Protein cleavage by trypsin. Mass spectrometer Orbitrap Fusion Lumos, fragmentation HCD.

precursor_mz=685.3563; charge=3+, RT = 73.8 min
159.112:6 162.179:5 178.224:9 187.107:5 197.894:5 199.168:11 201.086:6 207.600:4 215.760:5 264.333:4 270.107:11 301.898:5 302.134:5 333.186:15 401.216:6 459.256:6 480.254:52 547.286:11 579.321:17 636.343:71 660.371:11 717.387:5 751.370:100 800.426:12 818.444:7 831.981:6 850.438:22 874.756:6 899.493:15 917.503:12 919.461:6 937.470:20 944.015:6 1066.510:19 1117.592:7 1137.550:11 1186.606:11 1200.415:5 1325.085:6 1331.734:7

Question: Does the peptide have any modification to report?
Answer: No reportable modification.

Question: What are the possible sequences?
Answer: LGFTGALGTVAESVDGVFTGR, probability 99%

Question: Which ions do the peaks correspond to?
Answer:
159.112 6 SV-CO internal
162.179 5 n/a
178.224 9 n/a
187.107 5 SV internal
197.894 5 n/a
199.168 11 n/a
201.086 6 AE internal
207.600 4 n/a
215.760 5 n/a
264.333 4 n/a
270.107 11 n/a
301.898 5 n/a
302.134 5 SVD internal
333.186 15 y3
401.216 6 b4-H2O
459.256 6 n/a
480.254 52 y4
547.286 11 b6
579.321 17 y5
636.343 71 y6
660.371 11 b7
717.387 5 b8
751.370 100 y7
800.426 12 b9-H2O
818.444 7 b9
831.981 6 n/a
850.438 22 y8
874.756 6 n/a
899.493 15 b10-H2O
917.503 12 b10
919.461 6 y9-H2O
937.470 20 y9
944.015 6 n/a
1066.510 19 y10
1117.592 7 b12
1137.550 11 y11
1186.606 11 b13-H2O
1200.415 5 n/a
1325.085 6 n/a
1331.734 7 n/a